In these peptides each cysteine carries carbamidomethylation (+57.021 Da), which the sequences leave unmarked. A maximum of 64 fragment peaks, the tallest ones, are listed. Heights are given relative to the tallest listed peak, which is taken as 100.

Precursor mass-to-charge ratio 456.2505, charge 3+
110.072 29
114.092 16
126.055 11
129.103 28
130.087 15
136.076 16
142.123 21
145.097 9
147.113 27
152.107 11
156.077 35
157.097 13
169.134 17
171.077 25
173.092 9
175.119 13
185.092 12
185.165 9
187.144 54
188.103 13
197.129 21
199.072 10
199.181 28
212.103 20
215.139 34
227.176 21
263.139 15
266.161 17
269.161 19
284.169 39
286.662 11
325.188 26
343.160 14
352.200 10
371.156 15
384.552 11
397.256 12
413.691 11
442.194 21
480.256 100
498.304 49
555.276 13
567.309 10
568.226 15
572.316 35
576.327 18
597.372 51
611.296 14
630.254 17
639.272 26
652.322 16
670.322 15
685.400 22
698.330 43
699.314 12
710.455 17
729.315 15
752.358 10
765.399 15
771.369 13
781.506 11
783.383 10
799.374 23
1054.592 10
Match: QSPGSEALVTLHK
Probability: 99%
Alternatives: none close
Theoretical neutral mass: 1365.7252 Da | Mass error: +3.2 ppm | Cleavages seen: 8 of 12 | From protein: HTH cro/C1-type domain-containing protein (VC_1803, Q9KR43) | Residues: 40-52 | Precursor neutral mass: 1365.730 Da
Explained peaks: 110.072 = imm H | 129.103 = y1-18 | 130.087 = y1-17 | 147.113 = y1 | 188.103 = a2 | 199.072 = b2-17 | 266.161 = y2-18 | 284.169 = y2 | 352.200 = y10^3 | 371.156 = internal PGSE | 384.552 = y11^3 | 397.256 = y3 | 442.194 = internal PGSEA | 498.304 = y4 | 555.276 = internal PGSEAL | 576.327 = y11^2 | 597.372 = y5 | 639.272 = b7-18 | 710.455 = y6 | 752.358 = b8-18 | 1054.592 = y10

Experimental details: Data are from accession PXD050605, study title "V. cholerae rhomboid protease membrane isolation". Species: Vibrio cholerae O1 biovar El Tor str. N16961. Experimental condition: strain: N16961; material: membrane fraction; fraction: gel band 10. Protein cleavage by trypsin. The data come from Orbitrap Fusion Lumos.